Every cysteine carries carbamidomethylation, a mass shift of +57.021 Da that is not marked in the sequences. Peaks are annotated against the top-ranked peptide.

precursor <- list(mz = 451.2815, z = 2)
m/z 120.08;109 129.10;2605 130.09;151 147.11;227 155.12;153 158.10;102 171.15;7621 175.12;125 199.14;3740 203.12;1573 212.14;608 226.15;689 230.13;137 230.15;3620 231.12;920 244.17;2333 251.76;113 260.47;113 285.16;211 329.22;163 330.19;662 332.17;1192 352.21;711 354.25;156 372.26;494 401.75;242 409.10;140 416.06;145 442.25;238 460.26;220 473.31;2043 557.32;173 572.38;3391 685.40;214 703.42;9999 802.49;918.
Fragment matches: y1 at 147.11, y2 at 244.17, y3 at 372.26, y4 at 473.31, y5 at 572.38, y6 at 703.42, y6^2 at 352.21, y7 at 802.49, y7^2 at 401.75, b2 at 199.14, b3 at 330.19, y1-H2O at 129.10, y1-NH3 at 130.09, y2-H2O at 226.15, y3-H2O at 354.25, y6-H2O at 685.40, a2 at 171.15, int. VM-CO at 203.12, int. TK-H2O at 212.14, int. TK at 230.15, int. VM at 231.12, int. VTK at 329.22, int. MVT at 332.17, int. MVTK at 460.26
Proposed sequence: VVMVTKPK
Conf.: secure, 99%
Theoretical neutral mass: 900.5467 Da
Mass error: +2.0 ppm
Explained intensity: 96%
Protein: UV excision repair protein RAD23 homolog B (RAD23B, P54727)
Protein's organism: Homo sapiens
Residues the ladder does not order: none

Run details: The sample was prepared from Homo sapiens. Dissociation method: HCD.